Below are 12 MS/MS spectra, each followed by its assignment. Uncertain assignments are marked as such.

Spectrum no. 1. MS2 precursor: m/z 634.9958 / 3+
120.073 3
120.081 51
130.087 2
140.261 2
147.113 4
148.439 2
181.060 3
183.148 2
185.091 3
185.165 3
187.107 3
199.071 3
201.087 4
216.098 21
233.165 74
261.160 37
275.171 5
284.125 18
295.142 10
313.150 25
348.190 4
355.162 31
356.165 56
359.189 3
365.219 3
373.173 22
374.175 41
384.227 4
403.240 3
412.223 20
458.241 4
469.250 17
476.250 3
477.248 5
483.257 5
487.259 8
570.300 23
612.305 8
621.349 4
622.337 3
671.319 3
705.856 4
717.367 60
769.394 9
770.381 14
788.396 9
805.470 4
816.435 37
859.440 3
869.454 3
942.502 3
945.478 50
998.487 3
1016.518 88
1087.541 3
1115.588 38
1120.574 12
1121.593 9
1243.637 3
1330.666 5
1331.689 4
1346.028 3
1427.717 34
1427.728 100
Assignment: FLSQPSQVAEVFTGHAGK
Confidence: 75%
Fragment matches: [(1427.728, "y14"), (1016.518, "y10"), (233.165, "a2"), (717.367, "y7"), (120.081, "Imm-F"), (945.478, "y9"), (1115.588, "y11"), (261.160, "b2"), (816.435, "y8"), (313.150, "internal-SQP"), (570.300, "y6"), (216.098, "internal-SQ"), (412.223, "y4"), (469.250, "y5"), (770.381, "b7-H2O"), (295.142, "internal-SQP-H2O"), (769.394, "y15-H2O++"), (788.396, "b7"), (275.171, "y3"), (1330.666, "y13"), (483.257, "internal-PSQVA"), (147.113, "y1"), (458.241, "b4-H2O"), (705.856, "y14-NH3++"), (348.190, "b3"), (201.087, "internal-AE"), (1243.637, "y12"), (185.091, "internal-PS"), (187.107, "y2-NH3"), (1087.541, "b10"), (869.454, "b8-H2O"), (476.250, "b4"), (359.189, "y7++"), (130.087, "y1-NH3")]

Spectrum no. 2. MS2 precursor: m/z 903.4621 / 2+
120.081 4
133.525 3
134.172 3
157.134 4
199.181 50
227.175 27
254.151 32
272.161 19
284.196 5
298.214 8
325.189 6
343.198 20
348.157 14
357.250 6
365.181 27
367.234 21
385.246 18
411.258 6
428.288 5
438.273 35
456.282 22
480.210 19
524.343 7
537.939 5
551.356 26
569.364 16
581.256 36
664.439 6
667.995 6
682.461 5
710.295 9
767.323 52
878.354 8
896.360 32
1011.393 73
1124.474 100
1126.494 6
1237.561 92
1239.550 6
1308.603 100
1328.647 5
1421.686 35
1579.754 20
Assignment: ILGTLALIDEGETDW[+31.9898]K
Confidence: 90%
Molecular formula: C80H128N18O29 | Intensity explained: 88% | Residues whose order the peaks leave open: W15-K16
Fragment matches: [(1308.603, "y11"), (1124.474, "y9"), (1237.561, "y10"), (1011.393, "y8"), (767.323, "y6"), (199.181, "a2"), (581.256, "y4"), (1421.686, "y12"), (896.360, "y7"), (254.151, "internal-LGT-H2O"), (365.181, "y2"), (227.175, "b2"), (551.356, "b6-H2O"), (367.234, "b4-H2O"), (343.198, "internal-GTLA"), (1579.754, "y14"), (480.210, "y3"), (272.161, "internal-LGT"), (385.246, "b4"), (569.364, "b6"), (348.157, "y2-NH3"), (710.295, "y5"), (878.354, "y7-H2O"), (298.214, "internal-LAL"), (357.250, "a4"), (664.439, "b7-H2O"), (682.461, "b7"), (284.196, "b3")]

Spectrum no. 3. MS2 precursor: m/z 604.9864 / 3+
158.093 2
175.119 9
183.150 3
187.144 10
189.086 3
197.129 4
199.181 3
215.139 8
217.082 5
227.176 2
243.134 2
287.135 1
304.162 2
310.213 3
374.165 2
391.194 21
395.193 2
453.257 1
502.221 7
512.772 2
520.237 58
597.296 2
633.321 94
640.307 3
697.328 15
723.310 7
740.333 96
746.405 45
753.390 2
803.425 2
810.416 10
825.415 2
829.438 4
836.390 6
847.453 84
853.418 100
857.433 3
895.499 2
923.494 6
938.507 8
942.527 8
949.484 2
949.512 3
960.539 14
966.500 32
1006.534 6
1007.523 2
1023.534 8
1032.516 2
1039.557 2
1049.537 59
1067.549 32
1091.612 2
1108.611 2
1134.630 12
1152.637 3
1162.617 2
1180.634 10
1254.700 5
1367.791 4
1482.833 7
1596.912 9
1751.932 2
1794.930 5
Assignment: [+43.0058]-GPVRDGDILTLLESER
Confidence: 80%
Fragment matches: [(853.418, "b8"), (740.333, "b7"), (633.321, "y5"), (847.453, "y7"), (1049.537, "b10-H2O"), (520.237, "y4"), (746.405, "y6"), (1067.549, "b10"), (966.500, "b9"), (391.194, "y3"), (960.539, "y8"), (187.144, "internal-LT-CO"), (1180.634, "b11"), (175.119, "y1"), (215.139, "internal-LT"), (942.527, "y8-H2O"), (938.507, "a9"), (502.221, "y4-H2O"), (723.310, "b7-NH3"), (836.390, "b8-NH3"), (217.082, "internal-ES"), (829.438, "y7-H2O"), (197.129, "internal-PV"), (640.307, "internal-PVRDGD"), (189.086, "internal-ES-CO"), (1152.637, "a11"), (199.181, "internal-IL-CO"), (304.162, "y2"), (374.165, "y3-NH3"), (1162.617, "b11-H2O"), (227.176, "internal-IL"), (1039.557, "a10"), (243.134, "internal-LE"), (158.093, "y1-NH3"), (453.257, "b4"), (287.135, "y2-NH3")]

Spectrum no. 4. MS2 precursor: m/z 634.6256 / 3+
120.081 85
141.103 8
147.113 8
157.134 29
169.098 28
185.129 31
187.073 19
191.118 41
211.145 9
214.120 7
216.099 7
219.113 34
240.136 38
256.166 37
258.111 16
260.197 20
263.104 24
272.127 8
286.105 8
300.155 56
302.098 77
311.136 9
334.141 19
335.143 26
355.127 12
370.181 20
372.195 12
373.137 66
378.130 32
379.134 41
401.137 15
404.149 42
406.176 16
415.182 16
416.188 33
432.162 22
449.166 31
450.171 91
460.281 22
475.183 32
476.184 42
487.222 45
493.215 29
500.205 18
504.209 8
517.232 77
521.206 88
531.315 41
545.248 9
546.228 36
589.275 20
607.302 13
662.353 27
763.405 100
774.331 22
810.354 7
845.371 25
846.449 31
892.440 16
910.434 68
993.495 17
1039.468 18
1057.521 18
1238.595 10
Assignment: N[+0.9840]STNVEQAFM[+15.9949]TMAAEIK
Confidence: 80%
Lower-ranked matches: NSTN[+0.9840]VEQAFM[+15.9949]TMAAEIK, probability 10%
Fragment matches, assuming the first: [(763.405, "y7"), (120.081, "Imm-F"), (517.232, "b5"), (910.434, "y8"), (531.315, "y5"), (846.449, "y8-CH4SO"), (662.353, "y6"), (845.371, "b8"), (774.331, "b7"), (460.281, "y4"), (260.197, "y2"), (1057.521, "y9"), (500.205, "b5-NH3"), (892.440, "y8-H2O"), (401.137, "b4-NH3"), (1238.595, "y11-H2O"), (272.127, "internal-AAE"), (147.113, "y1"), (286.105, "b3-H2O")]

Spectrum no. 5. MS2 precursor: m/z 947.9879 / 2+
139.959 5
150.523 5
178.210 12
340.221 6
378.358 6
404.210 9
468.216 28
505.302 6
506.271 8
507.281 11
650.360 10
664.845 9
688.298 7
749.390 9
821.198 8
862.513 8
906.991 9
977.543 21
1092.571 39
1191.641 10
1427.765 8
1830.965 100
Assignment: APIRPDLVN[+0.9840]DVHVSM[+15.9949]SK
Confidence: 90%
Molecular formula: C81H135N23O27S | Intensity explained: 43% | Residues whose order the peaks leave open: A1-D6, L7-V8, S14-K17
Fragment matches: [(1092.571, "b10"), (468.216, "y4"), (977.543, "b9"), (1191.641, "b11"), (650.360, "b6"), (749.390, "b14-NH3++"), (664.845, "b12++"), (862.513, "b8"), (1427.765, "b13")]

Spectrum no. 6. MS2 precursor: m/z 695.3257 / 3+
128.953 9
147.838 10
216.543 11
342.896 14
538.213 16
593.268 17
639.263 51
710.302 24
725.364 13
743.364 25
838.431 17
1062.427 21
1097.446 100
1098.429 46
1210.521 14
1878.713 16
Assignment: ATTN[+0.9840]GTITIIGGGDTATC[+57.0215]C[+57.0215]AK
Confidence: 90%
Molecular formula: C83H142N24O34S2 | Intensity explained: 57% | Protein's organism: Trichoplusia ni | Residues whose order the peaks leave open: A1-I9, G11-T15, C18-K21
Fragment matches: [(1097.446, "y11"), (639.263, "y5"), (743.364, "b8-H2O"), (710.302, "y6"), (538.213, "y4"), (1210.521, "y12")]

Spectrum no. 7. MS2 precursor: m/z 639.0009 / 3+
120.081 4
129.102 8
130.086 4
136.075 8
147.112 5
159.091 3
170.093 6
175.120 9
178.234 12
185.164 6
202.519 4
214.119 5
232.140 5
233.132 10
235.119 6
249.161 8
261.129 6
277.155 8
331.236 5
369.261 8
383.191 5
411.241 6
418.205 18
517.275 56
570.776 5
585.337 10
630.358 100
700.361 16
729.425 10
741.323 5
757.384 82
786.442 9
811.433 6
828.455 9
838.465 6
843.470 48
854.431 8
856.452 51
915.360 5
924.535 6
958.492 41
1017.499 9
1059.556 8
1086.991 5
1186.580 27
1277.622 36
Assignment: RLVTDN[+0.9840]GVTDGGVLVNER
Confidence: 99%
Molecular formula: C79H135N25O30 | Intensity explained: 71% | Protein's organism: Trichoplusia ni | Residues whose order the peaks leave open: R1-V3, T4-D5, N16-E17
Fragment matches: [(630.358, "y5"), (757.384, "b7"), (517.275, "y4"), (856.452, "b8"), (843.470, "y8"), (958.492, "y9"), (1186.580, "b12"), (418.205, "y3"), (700.361, "b6"), (729.425, "y6"), (585.337, "b5"), (175.120, "y1"), (828.455, "a8"), (786.442, "y7"), (1059.556, "y10"), (369.261, "b3"), (214.119, "internal-VN")]

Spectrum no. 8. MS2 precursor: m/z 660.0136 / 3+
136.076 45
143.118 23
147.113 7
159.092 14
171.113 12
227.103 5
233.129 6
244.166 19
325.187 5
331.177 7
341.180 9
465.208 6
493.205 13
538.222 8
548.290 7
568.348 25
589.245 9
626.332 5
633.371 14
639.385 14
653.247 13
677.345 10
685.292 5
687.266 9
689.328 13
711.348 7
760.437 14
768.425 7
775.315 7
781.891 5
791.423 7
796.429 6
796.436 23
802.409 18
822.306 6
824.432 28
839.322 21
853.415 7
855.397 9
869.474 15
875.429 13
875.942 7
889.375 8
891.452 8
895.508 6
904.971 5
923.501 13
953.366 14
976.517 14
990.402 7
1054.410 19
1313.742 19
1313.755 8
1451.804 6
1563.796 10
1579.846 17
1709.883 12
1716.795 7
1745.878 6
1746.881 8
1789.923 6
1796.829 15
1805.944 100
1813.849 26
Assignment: VAPEEHPVLLTEAPLNPK + an aluminium ion in place of three protons (+23.958 Da) (site open)
Confidence: 90%
Fragment matches: [(568.348, "y5"), (143.118, "a2"), (244.166, "y2"), (869.474, "y8"), (639.385, "y6"), (171.113, "b2"), (687.266, "b6"), (341.180, "y3-NH3"), (768.425, "y7"), (147.113, "y1"), (791.423, "y14++"), (1789.923, "y16-H2O")]

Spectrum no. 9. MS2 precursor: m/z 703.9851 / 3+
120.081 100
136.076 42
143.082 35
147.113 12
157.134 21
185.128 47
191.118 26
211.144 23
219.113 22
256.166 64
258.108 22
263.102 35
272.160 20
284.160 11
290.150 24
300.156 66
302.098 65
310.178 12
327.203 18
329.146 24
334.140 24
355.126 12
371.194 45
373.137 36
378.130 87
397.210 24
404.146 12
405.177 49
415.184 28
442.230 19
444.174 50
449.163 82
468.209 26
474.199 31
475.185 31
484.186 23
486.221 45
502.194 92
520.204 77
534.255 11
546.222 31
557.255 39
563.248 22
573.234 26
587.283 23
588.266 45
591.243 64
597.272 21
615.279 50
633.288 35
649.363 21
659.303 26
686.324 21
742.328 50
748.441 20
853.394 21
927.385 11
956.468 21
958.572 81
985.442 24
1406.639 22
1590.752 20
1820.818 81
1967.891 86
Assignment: AAFDDAIAELDTLSEESYK with a sodium ion in place of a proton (+21.982 Da); the site is not settled
Confidence: 90%
Fragment matches: [(120.081, "Imm-F"), (502.194, "b5-H2O"), (378.130, "internal-FDD"), (1967.891, "y17"), (1820.818, "y16"), (520.204, "b5"), (300.156, "internal-DAI"), (302.098, "internal-DDA"), (256.166, "internal-AIA"), (591.243, "b6"), (742.328, "y6"), (405.177, "b4"), (371.194, "internal-DAIA"), (136.076, "Imm-Y"), (143.082, "b2"), (415.184, "internal-DDAI"), (573.234, "b6-H2O"), (659.303, "y11-H2O++"), (334.140, "internal-AFD"), (290.150, "b3"), (397.210, "y3"), (1406.639, "y12"), (563.248, "a6"), (853.394, "y15++"), (956.468, "y8"), (686.324, "b7-H2O"), (1590.752, "y14"), (147.113, "y1"), (310.178, "y2")]

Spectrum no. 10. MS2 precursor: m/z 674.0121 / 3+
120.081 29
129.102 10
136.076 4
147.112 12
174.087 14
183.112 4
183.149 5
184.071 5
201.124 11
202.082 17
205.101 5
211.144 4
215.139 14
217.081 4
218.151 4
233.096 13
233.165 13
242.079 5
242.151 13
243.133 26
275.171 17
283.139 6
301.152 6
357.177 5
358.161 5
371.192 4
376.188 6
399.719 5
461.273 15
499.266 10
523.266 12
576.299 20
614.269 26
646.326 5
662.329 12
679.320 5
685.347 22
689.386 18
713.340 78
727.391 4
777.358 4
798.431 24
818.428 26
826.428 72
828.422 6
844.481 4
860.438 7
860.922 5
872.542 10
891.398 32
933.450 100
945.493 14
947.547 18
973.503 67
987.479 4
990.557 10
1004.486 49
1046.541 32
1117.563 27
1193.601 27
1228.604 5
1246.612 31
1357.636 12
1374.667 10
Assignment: ERAPC[+57.0215]VIFIDEIDSVGAK isolated at M+1
Confidence: 99%
Molecular formula: C88H143N23O29S | Intensity explained: 62% | Residues whose order the peaks leave open: R2-C5, S14-V15
Fragment matches: [(933.450, "y9"), (713.340, "b6"), (826.428, "b7"), (973.503, "b8"), (1046.541, "y10"), (120.081, "Imm-F"), (1193.601, "y11"), (243.133, "internal-EI"), (818.428, "y8"), (614.269, "b5"), (798.431, "a7"), (685.347, "a6"), (576.299, "y6"), (689.386, "y7"), (275.171, "y3"), (461.273, "y5"), (215.139, "internal-EI-CO"), (945.493, "y17++"), (147.112, "y1"), (201.124, "y2-NH3"), (129.102, "y1-H2O"), (376.188, "internal-FID"), (358.161, "internal-IDE"), (357.177, "b6++"), (218.151, "y2")]

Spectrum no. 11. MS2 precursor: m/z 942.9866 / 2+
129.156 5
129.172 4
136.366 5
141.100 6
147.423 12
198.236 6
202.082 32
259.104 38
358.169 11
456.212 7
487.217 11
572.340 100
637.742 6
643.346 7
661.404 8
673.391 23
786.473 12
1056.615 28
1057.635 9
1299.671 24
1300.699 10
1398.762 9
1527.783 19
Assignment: NSGVEVNEGNVLTPTQVK
Confidence: 99%
Molecular formula: C79H133N23O30 | Intensity explained: 78% | Protein's organism: Trichoplusia ni | Termini: one end was not made by the enzyme | Residues whose order the peaks leave open: N1-S2, N7-E8, G9-V11, P14-K18
Fragment matches: [(572.340, "y5"), (259.104, "b3"), (202.082, "b2"), (1056.615, "y10"), (1299.671, "y12"), (673.391, "y6"), (1527.783, "y14"), (786.473, "y7"), (358.169, "b4"), (487.217, "b5"), (1398.762, "y13")]

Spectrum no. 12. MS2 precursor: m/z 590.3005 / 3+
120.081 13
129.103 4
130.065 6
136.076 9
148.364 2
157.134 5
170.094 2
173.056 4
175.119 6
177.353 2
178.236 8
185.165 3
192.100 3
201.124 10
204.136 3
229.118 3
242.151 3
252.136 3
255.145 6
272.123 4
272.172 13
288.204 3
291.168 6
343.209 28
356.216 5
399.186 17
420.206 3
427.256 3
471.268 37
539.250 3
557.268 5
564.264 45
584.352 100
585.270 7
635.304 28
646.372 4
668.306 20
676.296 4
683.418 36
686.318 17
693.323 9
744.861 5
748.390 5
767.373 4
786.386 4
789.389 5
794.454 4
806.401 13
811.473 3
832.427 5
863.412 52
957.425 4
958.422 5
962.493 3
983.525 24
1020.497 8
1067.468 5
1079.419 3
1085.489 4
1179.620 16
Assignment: YTSNLNLVDLAGSESGK isolated at M+1
Confidence: 99%
Molecular formula: C75H122N20O29 | Intensity explained: 30% | Residues whose order the peaks leave open: Y1-N6, G12-S13, G16-K17
Fragment matches: [(863.412, "y9"), (564.264, "y6"), (635.304, "y7"), (806.401, "b7"), (693.323, "b6"), (136.076, "Imm-Y"), (1020.497, "b9"), (291.168, "y3"), (789.389, "b7-NH3"), (748.390, "y8"), (676.296, "b6-NH3"), (129.103, "y1-H2O"), (962.493, "y10"), (204.136, "y2"), (420.206, "y4"), (242.151, "internal-LAG")]

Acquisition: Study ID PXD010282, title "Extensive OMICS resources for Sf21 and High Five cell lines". Species in the dataset: Spodoptera frugiperda and Trichoplusia ni. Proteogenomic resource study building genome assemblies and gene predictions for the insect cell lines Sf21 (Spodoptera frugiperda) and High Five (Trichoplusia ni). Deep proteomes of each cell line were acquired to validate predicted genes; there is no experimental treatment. Proteins were subjected to digestion with trypsin. Fragment m/z values are singly charged equivalents where a charge could be assigned, and as recorded otherwise.